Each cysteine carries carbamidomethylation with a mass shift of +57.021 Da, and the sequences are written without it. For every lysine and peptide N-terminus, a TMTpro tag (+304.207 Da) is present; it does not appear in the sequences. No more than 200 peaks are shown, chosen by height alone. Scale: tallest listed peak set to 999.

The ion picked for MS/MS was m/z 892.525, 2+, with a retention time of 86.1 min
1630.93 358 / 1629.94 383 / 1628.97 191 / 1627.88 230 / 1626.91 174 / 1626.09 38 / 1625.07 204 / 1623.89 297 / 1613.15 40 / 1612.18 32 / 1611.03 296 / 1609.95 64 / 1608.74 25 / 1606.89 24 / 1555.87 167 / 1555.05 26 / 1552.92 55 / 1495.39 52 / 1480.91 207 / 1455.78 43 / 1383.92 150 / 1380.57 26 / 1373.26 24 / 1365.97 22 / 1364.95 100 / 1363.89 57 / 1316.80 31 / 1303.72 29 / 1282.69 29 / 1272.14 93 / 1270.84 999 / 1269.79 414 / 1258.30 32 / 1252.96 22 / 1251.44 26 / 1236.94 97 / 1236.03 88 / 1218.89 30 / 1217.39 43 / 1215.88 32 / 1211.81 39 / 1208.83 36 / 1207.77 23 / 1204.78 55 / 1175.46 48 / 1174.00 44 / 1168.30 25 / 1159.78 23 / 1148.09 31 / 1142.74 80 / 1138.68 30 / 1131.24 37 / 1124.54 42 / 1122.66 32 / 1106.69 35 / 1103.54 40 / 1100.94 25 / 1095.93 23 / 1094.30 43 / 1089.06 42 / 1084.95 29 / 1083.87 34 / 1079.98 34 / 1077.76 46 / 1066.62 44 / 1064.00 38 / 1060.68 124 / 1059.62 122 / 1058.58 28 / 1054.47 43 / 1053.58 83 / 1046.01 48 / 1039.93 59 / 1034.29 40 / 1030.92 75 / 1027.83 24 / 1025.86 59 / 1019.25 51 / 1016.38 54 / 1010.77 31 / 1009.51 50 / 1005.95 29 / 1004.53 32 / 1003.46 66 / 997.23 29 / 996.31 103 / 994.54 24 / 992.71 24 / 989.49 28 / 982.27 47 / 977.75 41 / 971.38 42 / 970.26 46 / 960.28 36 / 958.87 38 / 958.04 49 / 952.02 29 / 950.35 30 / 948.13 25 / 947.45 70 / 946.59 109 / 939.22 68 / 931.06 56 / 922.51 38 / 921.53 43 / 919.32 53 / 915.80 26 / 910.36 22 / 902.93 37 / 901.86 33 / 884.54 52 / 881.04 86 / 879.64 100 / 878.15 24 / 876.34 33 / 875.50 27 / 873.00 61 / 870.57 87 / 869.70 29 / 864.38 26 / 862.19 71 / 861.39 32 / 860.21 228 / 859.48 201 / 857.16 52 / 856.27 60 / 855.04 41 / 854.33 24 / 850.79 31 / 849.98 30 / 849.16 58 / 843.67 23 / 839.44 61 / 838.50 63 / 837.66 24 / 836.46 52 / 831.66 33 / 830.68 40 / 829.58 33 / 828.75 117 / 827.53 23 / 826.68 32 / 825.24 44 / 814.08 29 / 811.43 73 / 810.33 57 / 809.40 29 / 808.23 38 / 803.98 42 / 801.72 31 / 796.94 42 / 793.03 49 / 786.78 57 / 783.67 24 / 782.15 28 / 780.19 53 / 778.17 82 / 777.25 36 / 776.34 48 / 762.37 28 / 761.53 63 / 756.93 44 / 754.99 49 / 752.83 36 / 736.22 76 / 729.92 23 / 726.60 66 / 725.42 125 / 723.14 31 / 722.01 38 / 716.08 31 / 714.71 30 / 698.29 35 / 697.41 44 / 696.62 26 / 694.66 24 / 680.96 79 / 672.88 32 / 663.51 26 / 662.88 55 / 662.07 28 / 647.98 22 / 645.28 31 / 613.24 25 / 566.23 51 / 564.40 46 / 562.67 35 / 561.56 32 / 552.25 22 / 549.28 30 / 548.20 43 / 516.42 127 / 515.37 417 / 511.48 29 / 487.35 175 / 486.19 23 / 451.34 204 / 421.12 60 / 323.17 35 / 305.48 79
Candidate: PLPLLGNLLQMDR
Certainty: 0.80
Observed mass: 1783.035 Da
Fragment annotation:
mz,ion
946.59,y8
1059.62,y9
1269.79,y11
515.37,b2
725.42,b4
1363.89,b10
1609.95,b12
992.71,b7-NH3
487.35,a2
516.42,b2 isotope
726.60,b4 isotope
947.45,y8 isotope

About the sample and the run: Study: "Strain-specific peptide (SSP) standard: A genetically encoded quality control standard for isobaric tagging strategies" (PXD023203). organism=Mus musculus. Recorded for this sample: material: liver; mixed channels: liver from 8 mouse strains (129S1/SvImJ, A/J, C57BL/6J, CAST/EiJ, NOD/ShiLtJ, NZO/HlLtJ, PWK/PhJ, WSB/EiJ). Digested with trypsin. The measurements used Orbitrap Eclipse as the mass spectrometer and CID for fragmentation. Fragment masses are of low resolution, good to about 0.5 m/z.